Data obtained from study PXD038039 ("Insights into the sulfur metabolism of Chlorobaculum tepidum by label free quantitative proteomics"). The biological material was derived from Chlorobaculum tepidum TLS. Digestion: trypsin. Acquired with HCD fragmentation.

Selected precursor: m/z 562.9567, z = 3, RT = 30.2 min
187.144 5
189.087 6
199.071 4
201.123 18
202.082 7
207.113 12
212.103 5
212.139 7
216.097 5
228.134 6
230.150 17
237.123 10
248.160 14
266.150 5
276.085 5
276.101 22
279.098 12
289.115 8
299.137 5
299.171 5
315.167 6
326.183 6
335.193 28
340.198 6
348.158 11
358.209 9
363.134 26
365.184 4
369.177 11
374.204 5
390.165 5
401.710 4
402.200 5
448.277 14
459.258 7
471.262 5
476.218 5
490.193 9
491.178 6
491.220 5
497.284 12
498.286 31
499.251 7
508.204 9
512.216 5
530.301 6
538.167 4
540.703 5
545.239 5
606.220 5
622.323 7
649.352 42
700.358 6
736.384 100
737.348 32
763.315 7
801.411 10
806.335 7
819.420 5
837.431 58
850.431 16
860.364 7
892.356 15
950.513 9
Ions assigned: 248.16 (y2); 335.19 (y3); 448.28 (y4); 649.35 (y6); 736.38 (y7); 837.43 (y8); 950.51 (y9); 230.15 (b2); 358.21 (b3); 459.26 (b4); 622.32 (b5); 737.35 (b6); 369.18 (b6++); 850.43 (b7); 819.42 (y8-H2O); 212.14 (b2-H2O); 340.20 (b3-H2O); 189.09 (internal TS); 201.12 (internal LS); 202.08 (internal SN); 228.13 (internal NL); 279.10 (internal YD); 289.12 (internal SSN); 315.17 (internal SNL); 390.17 (internal TSSN); 402.20 (internal SSNL); 508.20 (internal QTYD)
Top hit: TKQTYDLTSSNLSTK - confident
Modifications: none | Monoisotopic mass: 1685.8472 Da | Error: +0.6 ppm | Intensity explained: 61% | Cleavages seen: 11 of 14 | Protein: Outer membrane protein assembly factor BamA (CT0266, Q8KFQ6) | Order not shown by the fragments: T1-K2, S10-N11, T14-K15